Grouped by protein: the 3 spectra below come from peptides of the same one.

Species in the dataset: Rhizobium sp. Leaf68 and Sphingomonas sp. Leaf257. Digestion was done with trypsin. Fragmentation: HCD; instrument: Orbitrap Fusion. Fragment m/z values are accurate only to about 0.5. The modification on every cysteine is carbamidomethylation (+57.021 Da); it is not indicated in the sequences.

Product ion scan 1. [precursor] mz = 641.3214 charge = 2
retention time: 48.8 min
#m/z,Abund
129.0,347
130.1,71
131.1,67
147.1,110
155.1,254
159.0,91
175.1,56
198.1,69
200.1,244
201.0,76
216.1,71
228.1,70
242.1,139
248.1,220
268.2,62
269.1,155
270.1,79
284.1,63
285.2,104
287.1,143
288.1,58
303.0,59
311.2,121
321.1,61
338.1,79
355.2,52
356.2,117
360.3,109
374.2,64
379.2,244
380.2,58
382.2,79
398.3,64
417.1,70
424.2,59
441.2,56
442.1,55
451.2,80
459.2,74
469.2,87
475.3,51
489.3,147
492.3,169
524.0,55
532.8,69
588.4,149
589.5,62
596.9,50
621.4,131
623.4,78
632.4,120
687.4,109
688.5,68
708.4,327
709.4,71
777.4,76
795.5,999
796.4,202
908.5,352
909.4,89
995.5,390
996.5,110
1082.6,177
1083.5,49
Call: AGASSLSSELMTK
Estimated confidence: near certain
Close rivals: -
Explained peaks:
147.1,y1
248.1,y2
379.2,y3
492.3,y4
621.4,y5
708.4,y6
795.5,y7
398.3,y7^2+
908.5,y8
995.5,y9
1082.6,y10
129.0,b2
200.1,b3
287.1,b4
374.2,b5
475.3,y4-NH3
777.4,y7-H2O
489.3,y9-H2O^2+
269.1,b4-H2O
356.2,b5-H2O
469.2,b6-H2O
459.2,a6
632.4,precursor-H2O^2+
380.2,y3 13C
709.4,y6 13C
796.4,y7 13C
909.4,y8 13C
996.5,y9 13C
1083.5,y10 13C

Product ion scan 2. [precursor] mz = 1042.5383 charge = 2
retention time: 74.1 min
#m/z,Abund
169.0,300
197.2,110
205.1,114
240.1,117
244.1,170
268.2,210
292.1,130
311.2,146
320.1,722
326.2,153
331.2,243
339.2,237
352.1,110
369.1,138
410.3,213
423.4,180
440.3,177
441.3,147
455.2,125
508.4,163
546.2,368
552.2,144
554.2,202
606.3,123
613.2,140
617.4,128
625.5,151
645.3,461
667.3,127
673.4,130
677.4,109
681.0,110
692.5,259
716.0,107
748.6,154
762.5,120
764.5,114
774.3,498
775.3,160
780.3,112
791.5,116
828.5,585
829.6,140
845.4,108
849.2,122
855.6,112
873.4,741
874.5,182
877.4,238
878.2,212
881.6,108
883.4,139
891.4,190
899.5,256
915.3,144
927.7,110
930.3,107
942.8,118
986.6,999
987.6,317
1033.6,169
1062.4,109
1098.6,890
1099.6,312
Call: [-17.0265]-QAHPEVEVIPAASVNLDSPK
Estimated confidence: near certain
Close rivals: -
Explained peaks:
244.1,y2
331.2,y3
673.4,y6
1098.6,y11
606.3,y12^2+
320.1,b3
546.2,b5
645.3,b6
774.3,b7
873.4,b8
986.6,b9
292.1,a3
845.4,a8
1033.6,precursor-H2O^2+
775.3,b7 13C
874.5,b8 13C
987.6,b9 13C
1099.6,y11 13C

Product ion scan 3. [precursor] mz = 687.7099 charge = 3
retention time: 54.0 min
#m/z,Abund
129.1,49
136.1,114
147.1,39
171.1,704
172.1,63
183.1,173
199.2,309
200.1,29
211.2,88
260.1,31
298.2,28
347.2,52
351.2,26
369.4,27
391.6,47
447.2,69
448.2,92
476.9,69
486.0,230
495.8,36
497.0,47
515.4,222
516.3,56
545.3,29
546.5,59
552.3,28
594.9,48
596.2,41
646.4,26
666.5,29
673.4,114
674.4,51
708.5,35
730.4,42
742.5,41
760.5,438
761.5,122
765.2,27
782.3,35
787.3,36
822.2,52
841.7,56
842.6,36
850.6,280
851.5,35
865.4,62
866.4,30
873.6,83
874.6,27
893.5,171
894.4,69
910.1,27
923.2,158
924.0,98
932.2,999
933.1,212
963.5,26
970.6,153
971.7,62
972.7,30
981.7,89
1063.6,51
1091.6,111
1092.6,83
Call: VVYGARPYGQPLSGTPASLK
Estimated confidence: near certain
Close rivals: -
Explained peaks:
147.1,y1
347.2,y3
515.4,y5
673.4,y7
760.5,y8
873.6,y9
970.6,y10
486.0,y10^2+
708.5,y14^2+
822.2,y16^2+
850.6,y17^2+
932.2,y18^2+
981.7,y19^2+
199.2,b2
646.4,b6
963.5,b9
1091.6,b10
546.5,b10^2+
594.9,b11^2+
129.1,y1-H2O
742.5,y8-H2O
923.2,y18-H2O^2+
171.1,a2
136.1,immonium Y
516.3,y5 13C
674.4,y7 13C
761.5,y8 13C
874.6,y9 13C
971.7,y10 13C
1092.6,b10 13C

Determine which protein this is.
Insulinase family protein (N4G62_17790, A0ABU5LVC7, Sphingomonas sanguinis).

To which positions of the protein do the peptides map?
AGASSLSSELMTK (547-559), VVYGARPYGQPLSGTPASLK (650-669), QAHPEVEVIPAASVNLDSPK (926-945).

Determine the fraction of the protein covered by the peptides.
The peptides include 53 of the 947 residues of the protein (6%).